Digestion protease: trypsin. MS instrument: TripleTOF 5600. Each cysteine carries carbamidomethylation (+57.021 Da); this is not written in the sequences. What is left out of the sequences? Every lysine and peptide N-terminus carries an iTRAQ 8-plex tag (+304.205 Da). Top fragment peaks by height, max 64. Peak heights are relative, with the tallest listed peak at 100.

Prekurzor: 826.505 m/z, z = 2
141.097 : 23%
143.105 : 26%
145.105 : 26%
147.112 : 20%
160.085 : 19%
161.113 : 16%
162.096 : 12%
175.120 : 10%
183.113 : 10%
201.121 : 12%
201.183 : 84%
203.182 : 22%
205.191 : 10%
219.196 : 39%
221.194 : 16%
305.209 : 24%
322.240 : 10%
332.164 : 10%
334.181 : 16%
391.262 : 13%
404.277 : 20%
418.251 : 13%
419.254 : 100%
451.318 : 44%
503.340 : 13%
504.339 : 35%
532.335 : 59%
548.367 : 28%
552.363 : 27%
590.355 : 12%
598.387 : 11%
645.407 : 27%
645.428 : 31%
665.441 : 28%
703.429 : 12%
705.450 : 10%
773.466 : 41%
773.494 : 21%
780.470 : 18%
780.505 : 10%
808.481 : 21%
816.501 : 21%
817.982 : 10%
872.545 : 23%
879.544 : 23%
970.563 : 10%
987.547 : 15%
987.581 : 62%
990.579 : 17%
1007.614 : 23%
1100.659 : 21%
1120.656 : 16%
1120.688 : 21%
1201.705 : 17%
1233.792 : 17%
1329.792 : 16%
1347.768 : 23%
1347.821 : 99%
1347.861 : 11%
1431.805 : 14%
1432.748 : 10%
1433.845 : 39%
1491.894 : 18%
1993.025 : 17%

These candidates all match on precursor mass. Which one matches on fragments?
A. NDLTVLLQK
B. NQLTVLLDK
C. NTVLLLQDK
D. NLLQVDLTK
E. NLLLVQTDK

D
Matches (b and y ions) = 5 for A, 4 for B, 4 for C, 16 for D and 8 for E.

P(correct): 0.99
Peak labels: 305.209 whole tag | 391.262 a1 | 419.254 b1 | 451.318 y1 | 504.339 a2 | 532.335 b2 | 552.363 y2 | 645.428 b3 | 665.441 y3 | 773.494 b4 | 780.470 y4 | 872.545 b5 | 879.544 y5 | 970.563 b6-NH3 | 987.581 b6 | 990.579 y6-NH3 | 1007.614 y6 | 1100.659 b7 | 1120.688 y7 | 1201.705 b8 | 1233.792 y8